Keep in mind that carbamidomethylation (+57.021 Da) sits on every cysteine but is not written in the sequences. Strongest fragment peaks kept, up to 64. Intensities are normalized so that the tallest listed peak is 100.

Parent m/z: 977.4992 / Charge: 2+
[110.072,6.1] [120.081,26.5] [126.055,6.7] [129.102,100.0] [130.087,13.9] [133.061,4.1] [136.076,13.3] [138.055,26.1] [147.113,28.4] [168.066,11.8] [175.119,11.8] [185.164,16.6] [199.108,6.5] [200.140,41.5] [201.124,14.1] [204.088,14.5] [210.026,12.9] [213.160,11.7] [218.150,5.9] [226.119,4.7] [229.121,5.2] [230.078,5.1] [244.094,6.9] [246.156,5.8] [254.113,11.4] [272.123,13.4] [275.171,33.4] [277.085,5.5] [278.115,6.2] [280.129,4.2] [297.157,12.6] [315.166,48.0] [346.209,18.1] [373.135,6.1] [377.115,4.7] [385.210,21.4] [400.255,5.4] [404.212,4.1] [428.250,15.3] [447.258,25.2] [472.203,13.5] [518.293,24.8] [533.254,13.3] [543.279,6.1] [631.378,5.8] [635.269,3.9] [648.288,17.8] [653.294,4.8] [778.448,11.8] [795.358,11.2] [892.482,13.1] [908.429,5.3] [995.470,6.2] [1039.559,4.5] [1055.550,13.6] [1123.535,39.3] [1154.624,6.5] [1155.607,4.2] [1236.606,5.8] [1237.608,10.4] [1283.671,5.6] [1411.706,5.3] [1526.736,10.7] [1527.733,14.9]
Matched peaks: 120.081 is imm(F); 129.102 is y1-H2O+; 130.087 is y1-NH3+; 136.076 is imm(Y); 147.113 is y1+; 200.140 is b2+; 201.124 is y2-NH3+; 218.150 is y2+; 244.094 is int N[Deamidated]Q; 275.171 is y3+; 278.115 is int YN; 297.157 is b3-H2O+; 315.166 is b3+; 346.209 is y4+; 373.135 is int N[Deamidated]QE; 400.255 is a4+; 428.250 is b4+; 447.258 is y5+; 472.203 is int DIN[Deamidated]Q; 518.293 is y6+; 543.279 is b5+; 631.378 is y7+; 778.448 is y8+; 892.482 is y9+; 1055.550 is y10+; 1154.624 is y11+; 1283.671 is y12+; 1411.706 is y13+; 1526.736 is y14+; 1527.733 is y14+ M+1
First choice: AKDIN[Deamidated]QEVYNFLATAGAK
Confidence: very strong, 98%
Modified residues: deamidation on N5; Formula: C87H136N22O29; Theoretical neutral mass: 1952.9844 Da; Protein: Aconitate hydratase, mitochondrial (ACO2, Q99798); Order taken from the database: A1-K2

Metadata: Organism: Homo sapiens. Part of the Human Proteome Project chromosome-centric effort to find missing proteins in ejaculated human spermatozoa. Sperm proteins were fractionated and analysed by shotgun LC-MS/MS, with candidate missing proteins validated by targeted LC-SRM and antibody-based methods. The sample: material: ejaculated spermatozoa. The peptides result from digestion with trypsin. Fragmentation: HCD.